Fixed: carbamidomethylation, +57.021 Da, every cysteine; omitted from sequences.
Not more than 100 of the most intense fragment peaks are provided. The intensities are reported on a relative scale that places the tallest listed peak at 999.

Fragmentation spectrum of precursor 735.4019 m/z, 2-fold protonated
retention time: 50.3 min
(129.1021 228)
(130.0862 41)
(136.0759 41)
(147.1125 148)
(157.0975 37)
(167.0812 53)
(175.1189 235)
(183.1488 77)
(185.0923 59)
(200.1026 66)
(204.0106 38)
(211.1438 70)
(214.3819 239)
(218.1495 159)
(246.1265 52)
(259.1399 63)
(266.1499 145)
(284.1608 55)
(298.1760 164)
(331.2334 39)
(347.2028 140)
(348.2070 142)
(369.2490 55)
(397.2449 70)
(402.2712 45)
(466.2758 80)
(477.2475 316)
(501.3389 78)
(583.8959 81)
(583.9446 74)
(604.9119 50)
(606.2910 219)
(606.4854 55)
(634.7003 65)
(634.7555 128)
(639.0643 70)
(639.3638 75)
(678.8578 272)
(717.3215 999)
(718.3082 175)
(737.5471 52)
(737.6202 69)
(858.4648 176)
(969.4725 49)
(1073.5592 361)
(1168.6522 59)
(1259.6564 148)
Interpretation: LPSVSQGANDVALAK
Assignment confidence: very strong, 99%
Alternatives: none
Chemical formula: C63H108N18O22; Theoretical neutral mass: 1468.7886 Da; Mass error: +0.5 ppm; Intensity explained: 38%; Bonds covered: 10 of 14; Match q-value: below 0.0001; Source protein: Cytospin-A (Specc1l, Q2KN98); Protein positions: 138-152; Organism: Mus musculus; Residues the ladder does not order: S5-Q6, G7-D10
Fragment assignments:
y1	147.1125
y2	218.1495
y3	331.2334
y4	402.2712
y5	501.3389
y9	858.4648
y11	1073.5592
y13	1259.6564
y14 2+	678.8578
b2	211.1438
b3	298.1760
b4	397.2449
y1-H2O	129.1021
y1-NH3	130.0862
a2	183.1488
a4	369.2490
internal PSV-H2O	266.1499
internal PSV	284.1608

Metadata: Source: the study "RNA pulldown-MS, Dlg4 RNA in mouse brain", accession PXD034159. Taxon: Mus musculus. Protein digestion was performed with trypsin. Acquisition instrument: Q Exactive HF.